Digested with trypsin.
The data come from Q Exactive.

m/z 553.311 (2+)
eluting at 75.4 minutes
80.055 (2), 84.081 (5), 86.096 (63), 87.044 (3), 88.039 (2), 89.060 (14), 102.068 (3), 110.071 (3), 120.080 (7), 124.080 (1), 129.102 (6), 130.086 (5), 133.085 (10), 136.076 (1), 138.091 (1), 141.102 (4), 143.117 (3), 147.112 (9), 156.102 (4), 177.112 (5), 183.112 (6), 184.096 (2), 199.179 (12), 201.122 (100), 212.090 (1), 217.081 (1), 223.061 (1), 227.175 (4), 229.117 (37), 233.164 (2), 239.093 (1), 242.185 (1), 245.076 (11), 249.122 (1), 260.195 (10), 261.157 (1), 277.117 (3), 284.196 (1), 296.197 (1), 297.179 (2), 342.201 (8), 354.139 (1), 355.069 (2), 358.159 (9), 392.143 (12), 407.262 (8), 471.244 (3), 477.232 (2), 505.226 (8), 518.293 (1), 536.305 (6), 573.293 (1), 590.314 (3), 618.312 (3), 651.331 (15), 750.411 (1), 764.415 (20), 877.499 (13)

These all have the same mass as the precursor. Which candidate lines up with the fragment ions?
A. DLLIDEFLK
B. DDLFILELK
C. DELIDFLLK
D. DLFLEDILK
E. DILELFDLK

A

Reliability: very high, 99%
Peak assignments: 201.122 is a2; 86.096 is immonium L/I; 229.117 is b2; 764.415 is y6; 651.331 is y5; 877.499 is y7; 392.143 is internal DEF; 199.179 is internal LL-CO; 245.076 is internal DE; 260.195 is y2; 147.112 is y1; 358.159 is internal IDE; 505.226 is internal IDEF; 342.201 is b3; 407.262 is y3; 120.080 is immonium F; 536.305 is y4; 129.102 is y1-H2O; 84.081 is immonium K-NH3; 130.086 is y1-NH3; 227.175 is internal LL; 471.244 is internal LIDE; 277.117 is internal EF; 233.164 is internal FL-CO; 88.039 is a1; 217.081 is internal DE-CO; 261.157 is internal FL; 518.293 is y4-H2O; 242.185 is y2-H2O; 249.122 is internal EF-CO